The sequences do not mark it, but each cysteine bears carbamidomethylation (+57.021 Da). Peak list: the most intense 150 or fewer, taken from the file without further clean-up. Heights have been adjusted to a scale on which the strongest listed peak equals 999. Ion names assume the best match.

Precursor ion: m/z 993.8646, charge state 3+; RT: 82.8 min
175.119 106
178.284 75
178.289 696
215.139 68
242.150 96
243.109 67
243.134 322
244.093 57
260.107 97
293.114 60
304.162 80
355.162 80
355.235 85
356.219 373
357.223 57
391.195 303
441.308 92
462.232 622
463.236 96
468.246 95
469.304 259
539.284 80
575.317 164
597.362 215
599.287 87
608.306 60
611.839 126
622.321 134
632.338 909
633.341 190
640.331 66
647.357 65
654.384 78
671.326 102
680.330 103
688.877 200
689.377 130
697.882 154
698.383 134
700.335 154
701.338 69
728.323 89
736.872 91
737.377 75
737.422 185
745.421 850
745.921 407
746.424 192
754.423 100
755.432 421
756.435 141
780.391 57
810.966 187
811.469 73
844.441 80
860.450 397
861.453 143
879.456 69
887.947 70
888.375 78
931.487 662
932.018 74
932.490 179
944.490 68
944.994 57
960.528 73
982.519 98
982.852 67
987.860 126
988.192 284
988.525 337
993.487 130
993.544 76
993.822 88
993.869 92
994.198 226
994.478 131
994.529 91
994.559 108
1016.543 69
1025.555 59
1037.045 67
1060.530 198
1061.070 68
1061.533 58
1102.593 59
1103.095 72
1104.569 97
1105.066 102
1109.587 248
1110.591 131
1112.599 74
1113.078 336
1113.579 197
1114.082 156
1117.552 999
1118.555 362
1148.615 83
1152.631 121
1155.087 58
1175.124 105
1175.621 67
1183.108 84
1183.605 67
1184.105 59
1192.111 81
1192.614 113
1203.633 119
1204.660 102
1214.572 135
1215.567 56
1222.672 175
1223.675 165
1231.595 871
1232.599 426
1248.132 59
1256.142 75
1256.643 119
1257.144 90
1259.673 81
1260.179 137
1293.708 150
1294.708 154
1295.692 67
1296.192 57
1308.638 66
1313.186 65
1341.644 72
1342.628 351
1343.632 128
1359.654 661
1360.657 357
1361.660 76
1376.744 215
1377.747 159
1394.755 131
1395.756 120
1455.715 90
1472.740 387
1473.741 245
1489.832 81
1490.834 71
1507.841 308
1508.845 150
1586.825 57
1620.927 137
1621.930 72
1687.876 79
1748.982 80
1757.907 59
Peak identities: y1 (175.119), a2 (215.139), internal IQ (242.150), internal QN (243.109), b2 (243.134), y2 (304.162), internal PQE (355.162), internal LIQ (355.235), b3 (356.219), b3 isotope (357.223), y3 (391.195), a4 (441.308), y4 (462.232), y4 isotope (463.236), internal PQEI (468.246), b4 (469.304), internal PQEIA (539.284), y5 (575.317), b5 (597.362), y6 (632.338), y6 isotope (633.341), internal PQEIAT (640.331), b6 (654.384), y13-H2O^2+ (671.326), y13^2+ (680.330), y14^2+ (736.872), y14^2+ isotope (737.377), b7-H2O (737.422), y7 (745.421), y7 isotope (746.424), b7 (755.432), b7 isotope (756.435), y8 (860.450), y8 isotope (861.453), y17^2+ (879.456), y9 (931.487), y9 isotope (932.490), precursor-H2O^3+ (987.860), precursor-NH3^3+ (988.192), precursor-NH3^3+ isotope (988.525), y10 (1060.530), y10 isotope (1061.533), y21-NH3^2+ (1104.569), y21-NH3^2+ isotope (1105.066), b10 (1109.587), b10 isotope (1110.591), y21^2+ (1113.078), y21^2+ isotope (1113.579), y21^2+ 2nd isotope (1114.082), y11 (1117.552), y11 isotope (1118.555), y22-NH3^2+ (1155.087), y23-H2O^2+ (1183.108), y23-H2O^2+ isotope (1183.605), y23-H2O^2+ 2nd isotope (1184.105), y23^2+ (1192.111), y23^2+ isotope (1192.614), b11-H2O (1204.660), y12-NH3 (1214.572), y12-NH3 isotope (1215.567), b11 (1222.672), b11 isotope (1223.675), y12 (1231.595), y12 isotope (1232.599), y24^2+ (1256.142), y24^2+ isotope (1256.643), y24^2+ 2nd isotope (1257.144), b12 (1293.708), b12 isotope (1294.708), y13-H2O (1341.644), y13-NH3 (1342.628), y13-NH3 isotope (1343.632), y13 (1359.654), y13 isotope (1360.657), y13 2nd isotope (1361.660), b13-H2O (1376.744), b13-H2O isotope (1377.747), b13 (1394.755), b13 isotope (1395.756), y14-NH3 (1455.715), y14 (1472.740), y14 isotope (1473.741), b14-H2O (1489.832), b14-H2O isotope (1490.834), b14 (1507.841), b14 isotope (1508.845), b15 (1620.927), b15 isotope (1621.930), b16 (1748.982), y17 (1757.907)
Leading candidate: LELIQGTPQEIATLLQNGEADIGIASER (99%)
Mass error: +5.3 ppm; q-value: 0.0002; Protein's organism: Escherichia coli; Neutral mass: 2978.572 Da; Residues whose order the peaks leave open: L1-E2, P8-E10

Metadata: organism=Escherichia coli. Sample details: fraction: peptide SEC fraction 6. Protease: trypsin. Tandem mass spectra were obtained on Orbitrap Fusion Lumos by means of HCD fragmentation.